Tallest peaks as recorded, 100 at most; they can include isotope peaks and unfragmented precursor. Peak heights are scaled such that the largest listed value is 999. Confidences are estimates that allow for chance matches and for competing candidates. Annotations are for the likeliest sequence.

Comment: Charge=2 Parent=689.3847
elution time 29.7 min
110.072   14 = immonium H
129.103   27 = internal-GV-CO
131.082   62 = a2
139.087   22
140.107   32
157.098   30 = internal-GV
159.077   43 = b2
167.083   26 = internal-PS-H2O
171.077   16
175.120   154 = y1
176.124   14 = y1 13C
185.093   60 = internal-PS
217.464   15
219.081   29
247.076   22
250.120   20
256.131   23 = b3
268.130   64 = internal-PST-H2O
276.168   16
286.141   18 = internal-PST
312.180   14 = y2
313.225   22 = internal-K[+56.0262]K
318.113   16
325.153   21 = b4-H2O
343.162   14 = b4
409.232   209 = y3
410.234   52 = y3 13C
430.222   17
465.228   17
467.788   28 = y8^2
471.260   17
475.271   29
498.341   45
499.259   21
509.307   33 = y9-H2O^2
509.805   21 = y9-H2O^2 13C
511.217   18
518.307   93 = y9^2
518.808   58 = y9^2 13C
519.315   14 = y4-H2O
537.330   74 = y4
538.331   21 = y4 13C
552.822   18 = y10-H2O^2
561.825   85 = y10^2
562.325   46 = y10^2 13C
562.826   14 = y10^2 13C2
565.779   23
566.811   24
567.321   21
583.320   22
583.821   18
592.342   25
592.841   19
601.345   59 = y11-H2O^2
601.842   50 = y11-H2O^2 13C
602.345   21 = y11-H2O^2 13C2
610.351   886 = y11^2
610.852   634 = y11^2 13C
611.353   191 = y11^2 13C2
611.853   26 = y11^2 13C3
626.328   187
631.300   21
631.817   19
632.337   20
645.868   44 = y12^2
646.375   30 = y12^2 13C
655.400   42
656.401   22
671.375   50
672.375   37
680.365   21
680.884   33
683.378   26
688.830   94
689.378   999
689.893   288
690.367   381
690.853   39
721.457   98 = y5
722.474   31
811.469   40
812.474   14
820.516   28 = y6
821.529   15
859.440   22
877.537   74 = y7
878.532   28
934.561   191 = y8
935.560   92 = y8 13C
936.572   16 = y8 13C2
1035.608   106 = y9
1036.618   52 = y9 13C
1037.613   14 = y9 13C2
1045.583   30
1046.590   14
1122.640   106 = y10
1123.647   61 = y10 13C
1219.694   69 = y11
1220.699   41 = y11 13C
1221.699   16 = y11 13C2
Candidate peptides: {"SAPSTGGVK[+56.0262]KPHR": 0.85}
Theoretical neutral mass: 1376.7524 Da
Precursor error: +1.7 ppm
Explained intensity: 59%
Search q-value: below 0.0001
Precursor neutral mass: 1376.755 Da
Stretches of unproven order: none

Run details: The sample was taken from Homo sapiens. The proteins were cleaved with trypsin. Setup: Q Exactive HF, HCD.